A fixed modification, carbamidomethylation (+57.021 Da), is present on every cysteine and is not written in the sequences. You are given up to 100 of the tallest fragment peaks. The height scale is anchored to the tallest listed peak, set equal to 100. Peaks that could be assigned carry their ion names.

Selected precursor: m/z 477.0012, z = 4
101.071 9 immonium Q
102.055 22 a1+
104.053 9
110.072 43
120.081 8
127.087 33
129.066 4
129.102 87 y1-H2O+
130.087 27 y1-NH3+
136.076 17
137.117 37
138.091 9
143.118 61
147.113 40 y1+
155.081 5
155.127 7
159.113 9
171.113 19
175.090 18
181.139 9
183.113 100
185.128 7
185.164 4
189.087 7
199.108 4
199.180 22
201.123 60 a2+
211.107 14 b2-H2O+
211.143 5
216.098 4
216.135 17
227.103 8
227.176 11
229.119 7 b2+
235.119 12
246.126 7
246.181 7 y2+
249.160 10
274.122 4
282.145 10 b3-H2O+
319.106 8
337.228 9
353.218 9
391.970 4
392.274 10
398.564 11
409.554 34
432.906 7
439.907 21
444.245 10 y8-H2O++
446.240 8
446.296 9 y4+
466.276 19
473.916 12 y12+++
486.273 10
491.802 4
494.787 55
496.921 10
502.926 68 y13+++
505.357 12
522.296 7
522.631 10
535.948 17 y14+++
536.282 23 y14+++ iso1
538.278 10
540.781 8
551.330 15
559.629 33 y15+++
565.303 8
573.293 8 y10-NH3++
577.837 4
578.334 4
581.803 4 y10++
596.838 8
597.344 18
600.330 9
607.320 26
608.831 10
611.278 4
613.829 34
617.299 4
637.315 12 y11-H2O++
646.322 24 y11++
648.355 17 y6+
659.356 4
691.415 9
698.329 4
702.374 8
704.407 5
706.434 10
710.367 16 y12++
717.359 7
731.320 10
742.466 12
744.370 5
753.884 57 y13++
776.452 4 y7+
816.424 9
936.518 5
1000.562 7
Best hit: EVAVSKEQEEKSDSLVK [0.99]
Formula: C80H137N21O32; Calculated mass: 1903.9739 Da; Explained intensity: 37%; Bonds covered: 11 of 16; From protein: DNA repair and recombination protein RAD54B (RAD54B, Q9Y620); Neutral mass: 1903.976 Da; Residues the ladder does not order: E1-V2, Q8-E10, S12-D13, S14-L15

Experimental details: Sample organism: Homo sapiens. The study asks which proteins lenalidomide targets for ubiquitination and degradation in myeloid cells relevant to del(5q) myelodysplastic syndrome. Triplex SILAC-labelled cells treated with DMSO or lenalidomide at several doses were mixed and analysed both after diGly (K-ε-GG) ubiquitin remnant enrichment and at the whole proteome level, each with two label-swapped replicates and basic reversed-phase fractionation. Proteolysis: trypsin. Dissociation method: HCD.